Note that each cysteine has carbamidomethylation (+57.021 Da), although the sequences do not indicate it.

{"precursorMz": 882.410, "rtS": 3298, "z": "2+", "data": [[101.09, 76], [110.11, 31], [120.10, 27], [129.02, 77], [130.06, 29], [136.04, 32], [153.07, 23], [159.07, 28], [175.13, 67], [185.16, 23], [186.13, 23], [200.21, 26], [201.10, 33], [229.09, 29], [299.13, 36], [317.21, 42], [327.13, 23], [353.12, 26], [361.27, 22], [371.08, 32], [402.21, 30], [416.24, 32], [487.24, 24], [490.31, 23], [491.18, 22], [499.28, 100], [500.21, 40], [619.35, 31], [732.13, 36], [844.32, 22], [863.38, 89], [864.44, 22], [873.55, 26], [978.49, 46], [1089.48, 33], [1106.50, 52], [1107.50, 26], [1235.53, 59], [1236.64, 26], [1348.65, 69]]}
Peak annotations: 175.13 -> y1, 361.27 -> y3, 490.31 -> y4, 619.35 -> y5, 863.38 -> y7, 978.49 -> y8, 1106.50 -> y9, 1235.53 -> y10, 1348.65 -> y11, 317.21 -> b3, 416.24 -> b4, 1089.48 -> y9-NH3, 299.13 -> b3-H2O, 873.55 -> prec-H2O++, 864.44 -> y7 isotope, 1107.50 -> y9 isotope, 1236.64 -> y10 isotope
First choice: TSQVLEQDMLEEADR
Match probability: 99%
PTMs: none
Chemical formula: C71H118N20O30S
Calculated mass: 1762.8043 Da
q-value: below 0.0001
Protein: Zinc fingers and homeoboxes protein 2 (Zhx2, Q8C0C0)
Taxon: Mus musculus

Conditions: The analysed material came from Mus musculus. The protease here was trypsin. Expect fragment mass errors of up to 0.5 m/z.